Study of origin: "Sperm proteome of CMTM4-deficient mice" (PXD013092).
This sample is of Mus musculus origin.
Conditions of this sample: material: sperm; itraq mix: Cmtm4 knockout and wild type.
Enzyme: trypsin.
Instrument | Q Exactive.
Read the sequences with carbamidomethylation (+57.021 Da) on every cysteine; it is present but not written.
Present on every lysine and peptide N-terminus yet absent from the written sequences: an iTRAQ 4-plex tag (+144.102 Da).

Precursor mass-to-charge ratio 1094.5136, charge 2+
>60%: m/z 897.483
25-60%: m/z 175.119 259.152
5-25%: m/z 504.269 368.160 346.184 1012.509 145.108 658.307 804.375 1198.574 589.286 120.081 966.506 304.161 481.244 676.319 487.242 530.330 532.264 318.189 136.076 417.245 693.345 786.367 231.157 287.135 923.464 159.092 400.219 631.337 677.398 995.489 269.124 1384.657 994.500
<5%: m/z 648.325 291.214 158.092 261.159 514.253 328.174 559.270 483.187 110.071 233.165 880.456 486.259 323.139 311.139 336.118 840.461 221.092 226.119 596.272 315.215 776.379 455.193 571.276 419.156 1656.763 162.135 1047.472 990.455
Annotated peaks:
| m/z | ion |
|---|---|
| 120.081 | F immonium |
| 136.076 | Y immonium |
| 145.108 | intact tag |
| 158.092 | y1-NH3 |
| 159.092 | W immonium |
| 175.119 | y1 |
| 221.092 | int(GY) |
| 231.157 | a1 |
| 233.165 | int(FL-CO) |
| 259.152 | b1 |
| 261.159 | int(FL) |
| 287.135 | y2-NH3 |
| 304.161 | y2 |
| 311.139 | int(YF) |
| 318.189 | a2 |
| 328.174 | b2-H2O |
| 336.118 | int(N[Deamidated]GY) |
| 346.184 | b2 |
| 368.160 | int(GYF) |
| 400.219 | y3-NH3 |
| 417.245 | y3 |
| 481.244 | int(GYFL) |
| 483.187 | int(N[Deamidated]GYF) |
| 504.269 | a3 |
| 514.253 | b3-H2O |
| 530.330 | y4 |
| 532.264 | b3 |
| 571.276 | y9²⁺ |
| 589.286 | b4 |
| 648.325 | a5 |
| 658.307 | b5-H2O |
| 676.319 | b5 |
| 677.398 | y5 |
| 776.379 | a6 |
| 786.367 | b6-H2O |
| 804.375 | b6 |
| 840.461 | y6 |
| 880.456 | y7-NH3 |
| 897.483 | y7 |
| 990.455 | b7 |
| 994.500 | y8-H2O |
| 995.489 | y8-NH3 |
| 1012.509 | y8 |
| 1047.472 | b8 |
| 1198.574 | y10 |
| 1384.657 | y11 |
| 1656.763 | y14 |
Likeliest peptide: NSWGSQWGEN[Deamidated]GYFLIER
Confidence: 99%
Error: -0.8 ppm
Intensity explained: 86%
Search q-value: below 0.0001
Source protein: Pro-cathepsin H (Ctsh, P49935)
Protein positions: 299-315
Residues whose order the peaks leave open: none